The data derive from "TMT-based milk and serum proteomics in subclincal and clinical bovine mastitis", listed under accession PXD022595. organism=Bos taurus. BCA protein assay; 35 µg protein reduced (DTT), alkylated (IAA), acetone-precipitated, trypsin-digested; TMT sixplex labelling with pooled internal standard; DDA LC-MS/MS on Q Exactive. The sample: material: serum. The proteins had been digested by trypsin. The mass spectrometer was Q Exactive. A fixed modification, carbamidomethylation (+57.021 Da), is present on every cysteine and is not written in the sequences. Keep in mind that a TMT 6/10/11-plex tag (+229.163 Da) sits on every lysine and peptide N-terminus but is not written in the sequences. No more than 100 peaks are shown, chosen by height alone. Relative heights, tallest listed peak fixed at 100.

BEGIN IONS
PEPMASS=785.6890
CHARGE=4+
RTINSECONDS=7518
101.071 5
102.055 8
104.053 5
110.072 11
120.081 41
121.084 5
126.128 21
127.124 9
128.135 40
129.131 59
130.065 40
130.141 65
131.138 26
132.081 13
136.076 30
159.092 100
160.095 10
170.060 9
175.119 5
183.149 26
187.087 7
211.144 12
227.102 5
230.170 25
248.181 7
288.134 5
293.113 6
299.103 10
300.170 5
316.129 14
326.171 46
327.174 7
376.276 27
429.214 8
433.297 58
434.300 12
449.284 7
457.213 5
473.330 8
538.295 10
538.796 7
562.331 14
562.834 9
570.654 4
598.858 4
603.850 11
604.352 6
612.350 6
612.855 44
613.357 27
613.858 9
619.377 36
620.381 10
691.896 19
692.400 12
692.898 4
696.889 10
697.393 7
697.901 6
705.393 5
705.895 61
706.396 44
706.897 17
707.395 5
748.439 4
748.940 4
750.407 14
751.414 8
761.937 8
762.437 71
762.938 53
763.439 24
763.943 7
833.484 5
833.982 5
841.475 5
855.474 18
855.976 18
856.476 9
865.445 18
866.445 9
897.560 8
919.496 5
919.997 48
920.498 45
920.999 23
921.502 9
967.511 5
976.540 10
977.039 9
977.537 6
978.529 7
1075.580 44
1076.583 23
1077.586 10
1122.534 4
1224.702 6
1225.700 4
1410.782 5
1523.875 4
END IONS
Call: KYFPETWIWELIPLDMWGK - 99%
Mods: only the fixed ones
Precursor mass error: +1.4 ppm
Cleavages seen: 14 of 18
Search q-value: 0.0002
Source protein: Pregnancy zone protein (LOC506828, F1MJK3)
Measured neutral mass: 3138.727 Da
Residues whose order the peaks leave open: K1-F3, P4-E5, D15-M16
Peak labels: y1 = 376.276 | y2 = 433.297 | y3 = 619.377 | y5 = 865.445 | y6 = 978.529 | y7 = 1075.580 | y7^2+ = 538.295 | b3 = 897.560 | b3^2+ = 449.284 | b5^2+ = 562.331 | b6 = 1224.702 | b6^2+ = 612.855 | b7 = 1410.782 | b7^2+ = 705.895 | b8 = 1523.875 | b8^2+ = 762.437 | b9^2+ = 855.474 | b10^2+ = 919.997 | b11^2+ = 976.540 | b6-18^2+ = 603.850 | b7-18^2+ = 696.889 | internal IP-28 = 183.149 | internal IP = 211.144 | internal PE = 227.102 | internal TW = 288.134 | internal WI = 300.170 | internal WE = 316.129 | internal PLD = 326.171 | internal IWE = 429.214 | internal PLDM = 457.213 | Imm-E = 102.055 | Imm-M = 104.053 | Imm-F = 120.081 | Imm-Y = 136.076 | Imm-W = 159.092 | intact tag = 230.170 | tag reporter = 126.128 | tag reporter = 127.124 | tag reporter = 128.135 | tag reporter = 129.131 | tag reporter = 130.141 | tag reporter = 131.138 | Imm-F isotope = 121.084 | Imm-W isotope = 160.095 | internal PLD isotope = 327.174 | y2 isotope = 434.300 | y7^2+ isotope = 538.796 | b5^2+ isotope = 562.834 | b6-18^2+ isotope = 604.352 | b6^2+ isotope = 613.357 | b6^2+ 2nd isotope = 613.858 | y3 isotope = 620.381 | b7-18^2+ isotope = 697.393 | b7-18^2+ 2nd isotope = 697.901 | b7^2+ isotope = 706.396 | b7^2+ 2nd isotope = 706.897 | b7^2+ 3rd isotope = 707.395 | b8^2+ isotope = 762.938 | b8^2+ 2nd isotope = 763.439 | b8^2+ 3rd isotope = 763.943 | b9^2+ isotope = 855.976 | b9^2+ 2nd isotope = 856.476 | y5 isotope = 866.445 | b10^2+ isotope = 920.498 | b10^2+ 2nd isotope = 920.999 | b10^2+ 3rd isotope = 921.502 | b11^2+ isotope = 977.039 | b11^2+ 2nd isotope = 977.537 | y7 isotope = 1076.583 | y7 2nd isotope = 1077.586 | b6 isotope = 1225.700